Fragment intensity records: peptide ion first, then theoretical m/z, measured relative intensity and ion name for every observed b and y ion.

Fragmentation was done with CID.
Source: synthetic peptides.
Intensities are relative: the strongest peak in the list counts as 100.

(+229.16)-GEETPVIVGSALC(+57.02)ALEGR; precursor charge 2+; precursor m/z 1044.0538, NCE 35
moz=361.183 | h=3 | ann=y3 / moz=416.234 | h=29 | ann=b2 / moz=474.267 | h=6 | ann=y4 / moz=517.258 | h=16 | ann=y10^2+ / moz=545.277 | h=53 | ann=b3 / moz=646.325 | h=52 | ann=b4 / moz=705.335 | h=10 | ann=y6 / moz=743.377 | h=2 | ann=b5 / moz=771.919 | h=2 | ann=y15^2+ / moz=818.419 | h=11 | ann=y7 /
moz=842.446 | h=50 | ann=b6 / moz=889.456 | h=10 | ann=y8 / moz=955.530 | h=56 | ann=b7 / moz=976.488 | h=12 | ann=y9 / moz=1033.510 | h=37 | ann=y10 / moz=1054.598 | h=21 | ann=b8 / moz=1111.620 | h=5 | ann=b9 / moz=1132.578 | h=49 | ann=y11 / moz=1198.652 | h=7 | ann=b10 / moz=1245.662 | h=35 | ann=y12 /
moz=1269.689 | h=7 | ann=b11 / moz=1344.730 | h=7 | ann=y13 / moz=1382.773 | h=8 | ann=b12 / moz=1441.783 | h=100 | ann=y14 / moz=1542.803 | h=34 | ann=b13 / moz=1613.841 | h=5 | ann=b14 / moz=1671.873 | h=13 | ann=y16 / moz=1726.925 | h=2 | ann=b15 / moz=1800.916 | h=3 | ann=y17 / moz=1855.967 | h=9 | ann=b16 /
moz=1912.989 | h=4 | ann=b17

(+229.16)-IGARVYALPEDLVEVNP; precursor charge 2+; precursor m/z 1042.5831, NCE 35
moz=537.337 | h=1 | ann=b8^2+ / moz=627.414 | h=2 | ann=b4 / moz=650.385 | h=4 | ann=b10^2+ / moz=707.898 | h=35 | ann=b11^2+ / moz=726.482 | h=1 | ann=b5 / moz=764.440 | h=16 | ann=b12^2+ / moz=813.974 | h=27 | ann=b13^2+ / moz=878.496 | h=98 | ann=b14^2+ / moz=889.546 | h=4 | ann=b6 / moz=914.447 | h=8 | ann=y8 /
moz=928.030 | h=50 | ann=b15^2+ / moz=960.583 | h=7 | ann=b7 / moz=985.051 | h=100 | ann=b16^2+ / moz=1011.499 | h=5 | ann=y9 / moz=1073.667 | h=28 | ann=b8 / moz=1170.720 | h=2 | ann=b9 / moz=1299.762 | h=3 | ann=b10 / moz=1414.789 | h=7 | ann=b11 / moz=1527.873 | h=3 | ann=b12 / moz=1626.942 | h=7 | ann=b13 /
moz=1755.984 | h=4 | ann=b14 / moz=1855.053 | h=5 | ann=b15

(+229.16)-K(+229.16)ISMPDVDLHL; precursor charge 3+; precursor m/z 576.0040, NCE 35
moz=269.161 | h=5 | ann=y2 / moz=350.760 | h=1 | ann=b2^2+ / moz=382.245 | h=9 | ann=y3 / moz=394.276 | h=2 | ann=b3^2+ / moz=459.796 | h=5 | ann=b4^2+ / moz=565.836 | h=12 | ann=b6^2+ / moz=596.340 | h=2 | ann=y5 / moz=615.370 | h=2 | ann=b7^2+ / moz=672.883 | h=100 | ann=b8^2+ / moz=729.426 | h=56 | ann=b9^2+ /
moz=797.955 | h=2 | ann=b10^2+

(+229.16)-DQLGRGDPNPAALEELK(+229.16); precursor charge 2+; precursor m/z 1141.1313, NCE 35
moz=345.197 | h=1 | ann=b1 / moz=376.276 | h=3 | ann=y1 / moz=489.360 | h=6 | ann=y2 / moz=618.402 | h=4 | ann=y3 / moz=747.445 | h=3 | ann=y4 / moz=767.912 | h=1 | ann=b13^2+ / moz=799.462 | h=4 | ann=b5 / moz=856.484 | h=6 | ann=b6 / moz=860.529 | h=5 | ann=y5 / moz=896.955 | h=4 | ann=b15^2+ /
moz=905.007 | h=1 | ann=y15^2+ / moz=931.566 | h=3 | ann=y6 / moz=953.497 | h=8 | ann=b16^2+ / moz=969.036 | h=32 | ann=y16^2+ / moz=971.511 | h=100 | ann=b7 / moz=1002.603 | h=1 | ann=y7 / moz=1099.656 | h=16 | ann=y8 / moz=1182.606 | h=6 | ann=b9 / moz=1310.752 | h=100 | ann=y10 / moz=1350.696 | h=2 | ann=b11 /
moz=1421.733 | h=2 | ann=b12 / moz=1425.779 | h=2 | ann=y11 / moz=1482.800 | h=1 | ann=y12 / moz=1534.818 | h=3 | ann=b13 / moz=1663.860 | h=5 | ann=b14 / moz=1792.903 | h=3 | ann=b15 / moz=1905.987 | h=3 | ann=b16 / moz=1937.065 | h=1 | ann=y16

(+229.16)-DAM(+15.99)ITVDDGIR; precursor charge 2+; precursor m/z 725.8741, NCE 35
moz=345.197 | h=100 | ann=b1 / moz=388.201 | h=2 | ann=y7^2+ / moz=416.234 | h=8 | ann=b2 / moz=460.251 | h=59 | ann=y4 / moz=563.270 | h=5 | ann=b3 / moz=575.278 | h=3 | ann=y5 / moz=674.347 | h=3 | ann=y6 / moz=676.354 | h=7 | ann=b4 / moz=775.394 | h=5 | ann=y7 / moz=777.401 | h=5 | ann=b5 /
moz=876.470 | h=5 | ann=b6 / moz=888.479 | h=3 | ann=y8 / moz=991.497 | h=44 | ann=b7 / moz=1106.551 | h=53 | ann=y10 / moz=1163.545 | h=3 | ann=b9 / moz=1276.629 | h=3 | ann=b10

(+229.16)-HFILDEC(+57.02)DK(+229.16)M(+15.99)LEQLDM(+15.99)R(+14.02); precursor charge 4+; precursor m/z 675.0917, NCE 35
moz=257.652 | h=2 | ann=b2^2+ / moz=314.194 | h=10 | ann=b3^2+ / moz=336.170 | h=17 | ann=y2 / moz=346.673 | h=2 | ann=y5^2+ / moz=367.229 | h=9 | ann=b1 / moz=370.736 | h=9 | ann=b4^2+ / moz=411.195 | h=2 | ann=y6^2+ / moz=428.250 | h=33 | ann=b5^2+ / moz=451.197 | h=20 | ann=y3 / moz=467.737 | h=5 | ann=y7^2+ /
moz=480.258 | h=4 | ann=y9^3+ / moz=492.771 | h=17 | ann=b6^2+ / moz=514.298 | h=15 | ann=b2 / moz=518.600 | h=3 | ann=y10^3+ / moz=539.622 | h=39 | ann=b9^3+ / moz=541.254 | h=6 | ann=y8^2+ / moz=564.281 | h=22 | ann=y4 / moz=571.944 | h=8 | ann=y11^3+ / moz=572.787 | h=13 | ann=b7^2+ / moz=588.634 | h=100 | ann=b10^3+ /
moz=614.958 | h=6 | ann=y12^3+ / moz=626.328 | h=55 | ann=b11^3+ / moz=627.382 | h=45 | ann=b3 / moz=630.300 | h=21 | ann=b8^2+ / moz=653.300 | h=50 | ann=y13^3+ / moz=669.342 | h=6 | ann=b12^3+ / moz=690.995 | h=19 | ann=y14^3+ / moz=692.340 | h=44 | ann=y5 / moz=712.029 | h=16 | ann=b13^3+ / moz=719.883 | h=12 | ann=y9^2+ /
moz=728.690 | h=5 | ann=y15^3+ / moz=740.466 | h=16 | ann=b4 / moz=749.723 | h=31 | ann=b14^3+ / moz=777.397 | h=19 | ann=y10^2+ / moz=788.066 | h=14 | ann=b15^3+ / moz=808.929 | h=29 | ann=b9^2+ / moz=821.382 | h=29 | ann=y6 / moz=837.077 | h=2 | ann=b16^3+ / moz=855.493 | h=11 | ann=b5 / moz=857.412 | h=27 | ann=y11^2+ /
moz=882.447 | h=21 | ann=b10^2+ / moz=921.933 | h=18 | ann=y12^2+ / moz=934.466 | h=31 | ann=y7 / moz=938.989 | h=19 | ann=b11^2+ / moz=979.447 | h=30 | ann=y13^2+ / moz=984.535 | h=6 | ann=b6 / moz=1003.510 | h=15 | ann=b12^2+ / moz=1035.989 | h=24 | ann=y14^2+ / moz=1067.539 | h=8 | ann=b13^2+ / moz=1081.502 | h=4 | ann=y8 /
moz=1144.566 | h=1 | ann=b7 / moz=1259.593 | h=2 | ann=b8

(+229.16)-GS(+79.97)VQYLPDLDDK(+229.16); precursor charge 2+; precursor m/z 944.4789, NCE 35
moz=287.192 | h=3 | ann=b1 / moz=376.276 | h=100 | ann=y1 / moz=454.190 | h=8 | ann=b2 / moz=466.250 | h=3 | ann=y6^2+ / moz=491.303 | h=37 | ann=y2 / moz=522.792 | h=5 | ann=y7^2+ / moz=553.258 | h=8 | ann=b3 / moz=604.324 | h=8 | ann=y8^2+ / moz=606.330 | h=31 | ann=y3 / moz=668.353 | h=6 | ann=y9^2+ /
moz=681.317 | h=34 | ann=b4 / moz=717.888 | h=39 | ann=y10^2+ / moz=719.414 | h=56 | ann=y4 / moz=801.387 | h=9 | ann=y11^2+ / moz=834.441 | h=16 | ann=y5 / moz=844.380 | h=77 | ann=b5 / moz=931.493 | h=62 | ann=y6 / moz=957.464 | h=55 | ann=b6 / moz=1044.578 | h=41 | ann=y7 / moz=1054.517 | h=6 | ann=b7 /
moz=1169.544 | h=27 | ann=b8 / moz=1207.641 | h=36 | ann=y8 / moz=1282.628 | h=3 | ann=b9 / moz=1335.699 | h=14 | ann=y9 / moz=1397.655 | h=23 | ann=b10 / moz=1434.768 | h=31 | ann=y10 / moz=1512.682 | h=31 | ann=b11 / moz=1601.766 | h=3 | ann=y11

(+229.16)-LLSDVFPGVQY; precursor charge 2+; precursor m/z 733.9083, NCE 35
moz=310.140 | h=7 | ann=y2 / moz=563.282 | h=74 | ann=y5 / moz=710.351 | h=12 | ann=y6 / moz=757.466 | h=15 | ann=b5 / moz=904.534 | h=100 | ann=b6 / moz=1058.608 | h=2 | ann=b8 / moz=1157.677 | h=27 | ann=b9